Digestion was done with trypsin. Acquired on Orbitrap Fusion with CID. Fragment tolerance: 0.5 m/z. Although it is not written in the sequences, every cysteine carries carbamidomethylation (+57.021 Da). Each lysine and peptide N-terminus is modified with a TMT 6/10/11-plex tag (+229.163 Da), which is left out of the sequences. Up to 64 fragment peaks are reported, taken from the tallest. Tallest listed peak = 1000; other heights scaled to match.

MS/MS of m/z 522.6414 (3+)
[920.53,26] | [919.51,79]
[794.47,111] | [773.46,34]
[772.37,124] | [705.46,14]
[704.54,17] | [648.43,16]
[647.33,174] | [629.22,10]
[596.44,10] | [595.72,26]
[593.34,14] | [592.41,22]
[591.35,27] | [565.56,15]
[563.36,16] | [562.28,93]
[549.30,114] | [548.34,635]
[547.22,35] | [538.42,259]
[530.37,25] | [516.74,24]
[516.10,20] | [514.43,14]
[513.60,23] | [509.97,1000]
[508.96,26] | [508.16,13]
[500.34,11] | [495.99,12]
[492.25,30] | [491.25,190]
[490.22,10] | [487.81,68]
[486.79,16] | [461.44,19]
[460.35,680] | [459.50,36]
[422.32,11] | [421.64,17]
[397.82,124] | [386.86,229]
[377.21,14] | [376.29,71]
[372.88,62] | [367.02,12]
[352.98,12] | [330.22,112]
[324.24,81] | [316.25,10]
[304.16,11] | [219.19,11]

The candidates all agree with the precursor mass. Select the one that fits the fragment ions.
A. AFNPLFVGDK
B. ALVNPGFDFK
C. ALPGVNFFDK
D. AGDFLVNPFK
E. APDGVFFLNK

Answer: A

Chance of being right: 0.99
Matched peaks: 509.97 (b7++), 460.35 (b6++), 548.34 (y3), 538.42 (b8++), 386.86 (b5++), 491.25 (y2), 647.33 (y4), 397.82 (y5++), 772.37 (b5), 549.30 (y3 isotope), 330.22 (b4++), 794.47 (y5), 562.28 (b3), 324.24 (y4++), 919.51 (b6), 376.29 (y1), 773.46 (b5 isotope), 492.25 (y2 isotope), 595.72 (b9++), 920.53 (b6 isotope), 530.37 (y3-H2O), 516.74 (parent-H2O+++), 563.36 (b3 isotope), 648.43 (y4 isotope), 377.21 (y1 isotope)